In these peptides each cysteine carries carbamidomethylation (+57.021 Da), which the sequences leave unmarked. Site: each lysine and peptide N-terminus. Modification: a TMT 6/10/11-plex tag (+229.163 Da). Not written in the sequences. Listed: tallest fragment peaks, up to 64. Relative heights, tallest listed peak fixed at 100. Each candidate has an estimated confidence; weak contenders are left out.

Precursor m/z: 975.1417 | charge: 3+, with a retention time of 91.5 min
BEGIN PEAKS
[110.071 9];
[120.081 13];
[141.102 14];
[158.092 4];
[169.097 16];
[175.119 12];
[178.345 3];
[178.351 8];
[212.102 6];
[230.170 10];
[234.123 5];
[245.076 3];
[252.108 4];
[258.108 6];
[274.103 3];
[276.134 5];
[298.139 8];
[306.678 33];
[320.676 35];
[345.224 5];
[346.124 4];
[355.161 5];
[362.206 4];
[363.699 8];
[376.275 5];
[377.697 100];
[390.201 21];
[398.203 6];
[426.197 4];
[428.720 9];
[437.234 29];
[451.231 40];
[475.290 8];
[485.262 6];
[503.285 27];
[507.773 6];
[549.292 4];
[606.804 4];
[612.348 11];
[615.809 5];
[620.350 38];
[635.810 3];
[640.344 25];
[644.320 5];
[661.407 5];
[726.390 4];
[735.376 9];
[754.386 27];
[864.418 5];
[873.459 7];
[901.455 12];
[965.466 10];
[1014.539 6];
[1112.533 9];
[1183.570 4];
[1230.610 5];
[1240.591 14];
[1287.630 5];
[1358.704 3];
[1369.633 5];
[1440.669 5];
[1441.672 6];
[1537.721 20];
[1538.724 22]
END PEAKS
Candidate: CLHNFLTDGVPAEGAFTEDFQGLR
Confidence in the match: firm, 99%
Chemical formula: C127[13C]4H196N33[15N]O40S
Bond coverage: 20 of 23
From protein: Gasdermin-D (GSDMD, P57764)
Location: 268-291
Organism: Homo sapiens
Precursor neutral mass: 2922.403 Da
Order not shown by the fragments: T7-D8, F20-Q21, G22-L23
Peak identities: 110.071 -> immonium H | 120.081 -> immonium F | 141.102 -> int PA-CO | 158.092 -> y1-NH3+ | 169.097 -> int PA | 175.119 -> y1+ | 230.170 -> intact tag | 245.076 -> int ED | 252.108 -> int HN | 258.108 -> int AEG | 274.103 -> int TDG | 276.134 -> int FQ | 298.139 -> int PAE | 320.676 -> b3++ | 345.224 -> y3+ | 346.124 -> int TED | 355.161 -> int PAEG | 362.206 -> a1+ | 377.697 -> b4++ | 390.201 -> b1+ | 426.197 -> int PAEGA | 451.231 -> b5++ | 475.290 -> a2+ | 503.285 -> b2+ | 507.773 -> b6++ | 549.292 -> b7-H2O++ | 606.804 -> b8-H2O++ | 612.348 -> a3+ | 615.809 -> b8++ | 620.350 -> y5+ | 635.810 -> b9-NH3++ | 640.344 -> b3+ | 644.320 -> b9++ | 726.390 -> a4+ | 735.376 -> y6+ | 754.386 -> b4+ | 864.418 -> y7+ | 873.459 -> a5+ | 901.455 -> b5+ | 965.466 -> y8+ | 1014.539 -> b6+ | 1112.533 -> y9+ | 1183.570 -> y10+ | 1230.610 -> b8+ | 1240.591 -> y11+ | 1287.630 -> b9+ | 1369.633 -> y12+ | 1440.669 -> y13+ | 1441.672 -> y13+ iso1 | 1537.721 -> y14+ | 1538.724 -> y14+ iso1

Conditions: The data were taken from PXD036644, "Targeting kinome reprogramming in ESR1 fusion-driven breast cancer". Species listed for the study: Homo sapiens and Mus musculus. The sample: material: patient-derived xenograft tumor; clinical group: ER-positive breast cancer; fraction: 04. Enzymatic digestion was performed using trypsin. Spectra were acquired by HCD fragmentation; the instrument was LTQ Orbitrap.